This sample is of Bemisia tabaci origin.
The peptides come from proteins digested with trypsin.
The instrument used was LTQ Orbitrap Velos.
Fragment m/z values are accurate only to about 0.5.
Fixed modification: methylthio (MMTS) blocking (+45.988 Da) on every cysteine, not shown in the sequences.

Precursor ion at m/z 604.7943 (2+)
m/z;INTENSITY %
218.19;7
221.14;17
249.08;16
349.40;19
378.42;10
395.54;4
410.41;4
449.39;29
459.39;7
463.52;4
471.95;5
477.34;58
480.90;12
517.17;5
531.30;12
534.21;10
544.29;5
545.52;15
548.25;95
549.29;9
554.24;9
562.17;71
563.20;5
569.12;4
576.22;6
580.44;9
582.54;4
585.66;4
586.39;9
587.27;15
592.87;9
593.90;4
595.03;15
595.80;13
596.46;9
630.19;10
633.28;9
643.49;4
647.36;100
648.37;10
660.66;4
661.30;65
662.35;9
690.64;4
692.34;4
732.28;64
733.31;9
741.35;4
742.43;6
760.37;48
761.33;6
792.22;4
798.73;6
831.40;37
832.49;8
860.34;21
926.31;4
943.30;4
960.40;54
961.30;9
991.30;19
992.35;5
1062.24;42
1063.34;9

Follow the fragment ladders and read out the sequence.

A neutral mass of 1207.574 Da follows from the precursor at m/z 604.7943 with charge 2+.

y series, read from the C-terminus, starting from water plus a proton (19.018):
y2 218.19: +199.17 = a gap, perhaps A + K/Q
y4 477.34: +259.15 = a gap, perhaps K/Q + M
y5 548.25: +70.91 = A
y6 647.36: +99.11 = V
y7 760.37: +113.01 = L/I
y8 831.40: +71.03 = A
y9 960.40: +129.00 = E
Interval from the last y ion to the full peptide (MH+): 248.18 = a gap, perhaps C(+45.99) + V, or F + T, or M(+15.99) + T

The b-ion series, read from the N-terminus, with a start of 1.007 (one proton):
b2 249.08: +248.07 = a gap, perhaps C(+45.99) + V, or F + T, or M(+15.99) + T
b? 562.17: +313.09 = a stretch that the mass alone does not identify
b? 661.30: +99.13 = V
b? 732.28: +70.98 = A
b? 860.34: +128.06 = K/Q
b? 991.30: +130.96 = M
b? 1062.24: +70.94 = A
MH+ minus water minus the last b ion: 128.33 = K/Q

Combined: (248.07 Da)EALVA(K/Q)MA(K/Q). These steps give only the mass of each gap. L = Leu or Ile.

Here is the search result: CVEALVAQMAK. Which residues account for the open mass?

248.07 Da is C(mmts)V, whose residues add up to 248.065.
Its calculated mass is 1207.576 Da, and the precursor gives 1207.574.

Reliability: 99%
Peak annotations: y2 218.19; a2 221.14; b2 249.08; y4 477.34; y9++ 480.90; y5-NH3 531.30; a5 534.21; b5-H2O 544.29; y5 548.25; y5 iso1 549.29; b5 562.17; b5 iso1 563.20; y6-NH3 630.19; a6 633.28; y6 647.36; y6 iso1 648.37; b6 661.30; b6 iso1 662.35; b7 732.28; b7 iso1 733.31; y7-H2O 742.43; y7 760.37; y7 iso1 761.33; y8 831.40; y8 iso1 832.49; b8 860.34; y9-NH3 943.30; y9 960.40; y9 iso1 961.30; b9 991.30; b9 iso1 992.35; b10 1062.24; b10 iso1 1063.34